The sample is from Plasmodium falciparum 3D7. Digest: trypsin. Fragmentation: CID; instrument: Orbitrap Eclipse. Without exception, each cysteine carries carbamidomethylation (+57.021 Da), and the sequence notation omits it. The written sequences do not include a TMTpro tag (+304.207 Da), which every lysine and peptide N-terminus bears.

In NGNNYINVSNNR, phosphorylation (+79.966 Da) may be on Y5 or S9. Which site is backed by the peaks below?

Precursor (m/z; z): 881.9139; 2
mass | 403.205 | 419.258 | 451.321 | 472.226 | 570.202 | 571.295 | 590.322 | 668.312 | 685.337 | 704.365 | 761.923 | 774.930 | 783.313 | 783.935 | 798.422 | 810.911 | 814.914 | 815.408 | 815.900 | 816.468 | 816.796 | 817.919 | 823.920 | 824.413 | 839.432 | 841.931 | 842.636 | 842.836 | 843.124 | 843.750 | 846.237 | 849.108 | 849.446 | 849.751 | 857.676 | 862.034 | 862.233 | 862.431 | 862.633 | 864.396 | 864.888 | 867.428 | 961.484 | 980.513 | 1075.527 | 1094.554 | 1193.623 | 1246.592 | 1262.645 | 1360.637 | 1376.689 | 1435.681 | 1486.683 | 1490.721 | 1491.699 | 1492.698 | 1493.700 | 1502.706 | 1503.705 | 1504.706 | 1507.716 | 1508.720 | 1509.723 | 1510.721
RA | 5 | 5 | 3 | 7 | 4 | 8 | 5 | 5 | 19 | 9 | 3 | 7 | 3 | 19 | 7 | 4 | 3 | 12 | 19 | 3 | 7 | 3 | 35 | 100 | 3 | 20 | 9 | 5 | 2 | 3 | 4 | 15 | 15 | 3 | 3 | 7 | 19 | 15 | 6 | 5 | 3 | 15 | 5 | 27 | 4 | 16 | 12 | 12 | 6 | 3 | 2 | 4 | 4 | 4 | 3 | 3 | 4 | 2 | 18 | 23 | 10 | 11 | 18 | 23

Supporting ion data: b5 at 867.428, b6 at 980.513 and b7 at 1094.554. Fit: S9, not Y5. The location is S9: NGNNYINVS[+79.9663]NNR.

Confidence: 99%
Fragment annotation: 403.205 [y3], 419.258 [b1], 472.226 [y4-98], 570.202 [y4], 571.295 [y5-98], 590.322 [b3], 685.337 [y6-98], 704.365 [b4], 783.313 [y6], 798.422 [y7-98], 839.432 [a5], 867.428 [b5], 961.484 [y8-98], 980.513 [b6], 1075.527 [y9-98], 1094.554 [b7], 1193.623 [b8], 1246.592 [y11-98], 1262.645 [b9-98], 1376.689 [b10-98], 1490.721 [b11-98]